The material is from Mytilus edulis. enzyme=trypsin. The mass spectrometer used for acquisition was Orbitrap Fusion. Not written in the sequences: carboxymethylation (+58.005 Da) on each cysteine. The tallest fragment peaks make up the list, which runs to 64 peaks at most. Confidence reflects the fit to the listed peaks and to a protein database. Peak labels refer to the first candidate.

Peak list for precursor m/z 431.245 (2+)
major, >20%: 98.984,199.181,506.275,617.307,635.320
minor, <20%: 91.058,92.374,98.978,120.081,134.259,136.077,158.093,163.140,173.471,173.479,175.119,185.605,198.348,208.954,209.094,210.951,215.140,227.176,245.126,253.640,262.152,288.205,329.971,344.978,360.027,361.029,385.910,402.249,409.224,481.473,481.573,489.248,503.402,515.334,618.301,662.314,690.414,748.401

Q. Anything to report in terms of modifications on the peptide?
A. No, none.

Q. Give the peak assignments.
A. 175.12 -> y1 +R, 262.15 -> y2 +S, 409.22 -> y3 +F, 506.28 -> y4 +P, 253.64 -> y4 2+, 635.32 -> y5 +E, 748.40 -> y6 +I, 227.18 -> b2 +II, 158.09 -> y1-NH3, 245.13 -> y2-NH3, 489.25 -> y4-NH3, 617.31 -> y5-H2O, 199.18 -> a2, 120.08 -> imm. F

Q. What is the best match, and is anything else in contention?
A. {"IIEPFSR": "firm, 99%"}

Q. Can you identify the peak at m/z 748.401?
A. m/z 748.401 is y6: the last 6 residues (IEPFSR), charge 1+.

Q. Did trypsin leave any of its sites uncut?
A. Zero missed sites.

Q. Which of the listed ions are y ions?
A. y1, y2, y3, y4, y5 and y6.